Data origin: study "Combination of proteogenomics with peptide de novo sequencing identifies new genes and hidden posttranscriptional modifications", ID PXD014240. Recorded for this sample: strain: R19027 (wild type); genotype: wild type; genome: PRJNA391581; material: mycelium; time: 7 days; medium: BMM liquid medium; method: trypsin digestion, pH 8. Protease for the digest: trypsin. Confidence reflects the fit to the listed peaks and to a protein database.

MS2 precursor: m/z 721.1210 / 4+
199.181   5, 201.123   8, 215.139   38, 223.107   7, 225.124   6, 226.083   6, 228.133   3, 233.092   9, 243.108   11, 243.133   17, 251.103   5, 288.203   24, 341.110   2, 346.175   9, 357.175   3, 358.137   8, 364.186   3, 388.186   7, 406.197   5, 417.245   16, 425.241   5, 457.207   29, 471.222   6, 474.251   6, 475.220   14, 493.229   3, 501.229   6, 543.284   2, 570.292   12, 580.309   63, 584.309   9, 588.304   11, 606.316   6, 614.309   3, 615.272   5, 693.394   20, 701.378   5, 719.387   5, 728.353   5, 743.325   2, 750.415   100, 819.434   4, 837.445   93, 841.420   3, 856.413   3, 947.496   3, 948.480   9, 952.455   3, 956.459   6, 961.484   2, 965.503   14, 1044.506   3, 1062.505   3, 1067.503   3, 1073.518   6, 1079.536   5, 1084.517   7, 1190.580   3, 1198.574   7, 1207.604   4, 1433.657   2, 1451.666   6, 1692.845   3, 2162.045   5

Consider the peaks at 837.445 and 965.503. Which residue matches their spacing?
Difference 128.058, in line with glutamine (Q) (residue mass 128.059).

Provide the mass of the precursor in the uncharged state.
2880.455 Da [(m/z − 1.00728) × 4].

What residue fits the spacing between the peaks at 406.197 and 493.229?
The difference is 87.032, which corresponds to serine (S), residue mass 87.032.

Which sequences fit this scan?
ELYSLINQDLLKDEGANQSGLYELR 0.99

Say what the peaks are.
internal-SL	201.12
a2	215.14
internal-YS-CO	223.11
b2-H2O	225.12
internal-IN	228.13
internal-YS-H2O	233.09
internal-NQ	243.11
b2	243.13
internal-YS	251.10
y2	288.20
internal-LYS-H2O	346.18
internal-QDL	357.18
internal-NQD	358.14
internal-LYS	364.19
b3-H2O	388.19
b3	406.20
y3	417.25
internal-INQD	471.22
y8-H2O^2	474.25
b4-H2O	475.22
b4	493.23
y4	580.31
b5-H2O	588.30
b5	606.32
y5	693.39
b6-H2O	701.38
y6	750.42
y7-H2O	819.43
y7	837.45
y8-H2O	947.50
y8-NH3	948.48
y8	965.50
y19-NH3^2	1073.52
y9	1079.54
y11-NH3	1190.58
y11	1207.60
y13-H2O	1433.66
y13	1451.67
y15	1692.85

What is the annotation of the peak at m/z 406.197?
m/z 406.197 is identified as b3, representing the first 3 residues (ELY), charge 1+.

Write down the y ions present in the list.
y2, y3, y4, y5, y6, y7, y8, y9, y11, y13 and y15.

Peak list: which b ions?
b2, b3, b4 and b5.

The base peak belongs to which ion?
m/z 750.415: y6, the last 6 residues (GLYELR), charge 1+.